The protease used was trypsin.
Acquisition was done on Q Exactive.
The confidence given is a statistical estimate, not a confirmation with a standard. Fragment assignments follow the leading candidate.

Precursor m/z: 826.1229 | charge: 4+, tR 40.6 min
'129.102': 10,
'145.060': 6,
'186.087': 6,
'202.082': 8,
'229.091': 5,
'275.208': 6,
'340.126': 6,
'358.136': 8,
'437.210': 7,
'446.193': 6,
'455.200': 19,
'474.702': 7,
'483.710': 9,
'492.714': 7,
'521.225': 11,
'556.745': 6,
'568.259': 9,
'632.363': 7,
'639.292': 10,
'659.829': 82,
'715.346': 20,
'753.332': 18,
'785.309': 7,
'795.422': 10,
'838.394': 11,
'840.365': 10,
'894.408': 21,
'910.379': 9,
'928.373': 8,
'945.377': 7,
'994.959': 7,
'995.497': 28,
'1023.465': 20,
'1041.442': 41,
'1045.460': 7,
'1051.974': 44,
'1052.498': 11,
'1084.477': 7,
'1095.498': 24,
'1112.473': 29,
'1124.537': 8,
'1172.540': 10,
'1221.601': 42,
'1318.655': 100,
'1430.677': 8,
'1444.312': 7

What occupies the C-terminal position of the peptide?
Lysine (K).

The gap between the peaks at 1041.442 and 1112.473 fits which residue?
It works out to 71.031, which fits alanine (A) (residue mass 71.037).

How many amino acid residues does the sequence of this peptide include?
Length: 35 residues.

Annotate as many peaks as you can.
1318.655 [y11], 659.829 [y11²⁺], 1051.974 [y21²⁺], 1221.601 [y10], 1041.442 [b12], 1112.473 [b13], 995.497 [y8], 1095.498 [y22²⁺], 1023.465 [y20²⁺], 715.346 [y12-NH3²⁺], 455.200 [b10-H2O²⁺], 753.332 [b8], 838.394 [y15²⁺], 521.225 [b12²⁺], 129.102 [y1-H2O], 840.365 [b9], 795.422 [y6], 639.292 [b6], 483.710 [b11-H2O²⁺], 568.259 [b5], 358.136 [int. QGGD], 202.082 [int. GGS], 928.373 [b23²⁺], 1124.537 [y9], 1084.477 [a13], 437.210 [b4], 492.714 [b11²⁺], 632.363 [y5], 994.959 [y19²⁺], 275.208 [y2], 556.745 [b13²⁺], 186.087 [int. QG], 145.060 [int. GS], 229.091 [int. GGGG]

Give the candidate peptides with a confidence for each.
#1 IGEHMAGGSSGGASGGGGAQGGDQPPEAEYEEVKK (99%)

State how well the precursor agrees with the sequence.
The calculated m/z comes out at 826.1220, for an error of +1.1 ppm.

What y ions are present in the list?
y2, y5, y6, y8, y9, y10, y11, y15, y19, y20, y21 and y22.

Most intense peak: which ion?
At m/z 1318.655: y11, corresponding to the last 11 residues (PPEAEYEEVKK), charge 1+.

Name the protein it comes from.
Heat shock 70 kDa protein, mitochondrial (LOC101267273, A0A3Q7ERM5), residues 647 to 681.